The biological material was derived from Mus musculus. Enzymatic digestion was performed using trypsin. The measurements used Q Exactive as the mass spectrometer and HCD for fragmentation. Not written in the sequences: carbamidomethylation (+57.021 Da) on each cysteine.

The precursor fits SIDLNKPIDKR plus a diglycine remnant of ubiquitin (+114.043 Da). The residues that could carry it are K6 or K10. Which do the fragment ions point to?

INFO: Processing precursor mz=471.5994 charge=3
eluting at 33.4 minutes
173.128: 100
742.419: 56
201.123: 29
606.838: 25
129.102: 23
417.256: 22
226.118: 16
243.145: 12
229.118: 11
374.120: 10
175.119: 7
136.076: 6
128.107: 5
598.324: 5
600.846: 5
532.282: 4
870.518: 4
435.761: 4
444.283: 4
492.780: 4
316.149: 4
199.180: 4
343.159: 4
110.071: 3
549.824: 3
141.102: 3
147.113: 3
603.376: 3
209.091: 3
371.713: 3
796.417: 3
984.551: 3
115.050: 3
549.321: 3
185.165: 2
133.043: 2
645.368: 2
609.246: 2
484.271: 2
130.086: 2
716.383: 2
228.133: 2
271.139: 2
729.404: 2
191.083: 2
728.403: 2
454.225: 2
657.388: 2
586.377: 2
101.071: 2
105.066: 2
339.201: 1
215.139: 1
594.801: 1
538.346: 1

Judged by y2+ at 417.256, y3+ at 532.282 and y5+ at 742.419, the fit is to K10 and not to K6. Site assignment: K10 (SIDLNKPIDK[GG]R).

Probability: 99%
Ion assignments:
173.128  a2+
175.119  y1+
201.123  b2+
228.133  LN internal
229.118  ID internal
243.145  NK internal
316.149  b3+
343.159  DLN internal
371.713  y5++
417.256  y2+
435.761  y6++
484.271  y7-NH3++
492.780  y7++
532.282  y3+
549.321  y8++
549.824  y8++ isotope
598.324  y9-NH3++
606.838  y9++
645.368  y4+
742.419  y5+
870.518  y6+
984.551  y7+